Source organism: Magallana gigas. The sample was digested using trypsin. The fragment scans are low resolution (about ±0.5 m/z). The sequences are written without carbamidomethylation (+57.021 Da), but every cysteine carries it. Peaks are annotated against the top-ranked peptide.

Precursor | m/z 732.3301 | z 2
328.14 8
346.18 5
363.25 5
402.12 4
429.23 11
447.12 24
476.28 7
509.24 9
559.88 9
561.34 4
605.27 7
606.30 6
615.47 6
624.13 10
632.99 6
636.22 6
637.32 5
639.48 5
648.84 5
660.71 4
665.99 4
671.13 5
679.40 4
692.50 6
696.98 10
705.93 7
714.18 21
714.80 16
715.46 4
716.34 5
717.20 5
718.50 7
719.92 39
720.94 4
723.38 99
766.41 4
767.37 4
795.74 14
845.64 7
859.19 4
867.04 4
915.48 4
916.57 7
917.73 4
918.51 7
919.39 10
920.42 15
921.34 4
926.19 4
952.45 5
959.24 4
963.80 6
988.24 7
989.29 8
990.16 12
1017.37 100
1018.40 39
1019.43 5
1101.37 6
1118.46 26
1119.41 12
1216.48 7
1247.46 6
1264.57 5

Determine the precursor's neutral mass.
First m/z − 1.00728, then × 2: 1462.646 Da.

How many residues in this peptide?
Residues: 12.

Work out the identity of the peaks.
- 363.25: y(3) +DTK
- 476.28: y(4) +L
- 605.27: y(5) +E
- 920.42: y(7) +WE
- 1017.37: y(8) +P
- 509.24: y(8)²⁺
- 1118.46: y(9) +T
- 559.88: y(9)²⁺
- 1247.46: y(10) +E
- 624.13: y(10)²⁺
- 447.12: b(4)
- 859.19: b(7) +PWE
- 988.24: b(8) +E
- 1216.48: b(10) +LD
- 716.34: y(6)-H2O
- 717.20: y(6)-NH3
- 328.14: b(3)-H2O
- 429.23: b(4)-H2O
- 723.38: precursor-H2O²⁺
- 921.34: y(7) isotope
- 1018.40: y(8) isotope
- 1119.41: y(9) isotope

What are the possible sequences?
DTETPWEELDTK (prob. 99%)

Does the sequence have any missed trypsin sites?
No missed sites.

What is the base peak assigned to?
The m/z 1017.37 peak is y(8), meaning the last 8 residues (PWEELDTK), charge 1+.

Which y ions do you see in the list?
y3, y4, y5, y7, y8, y9 and y10.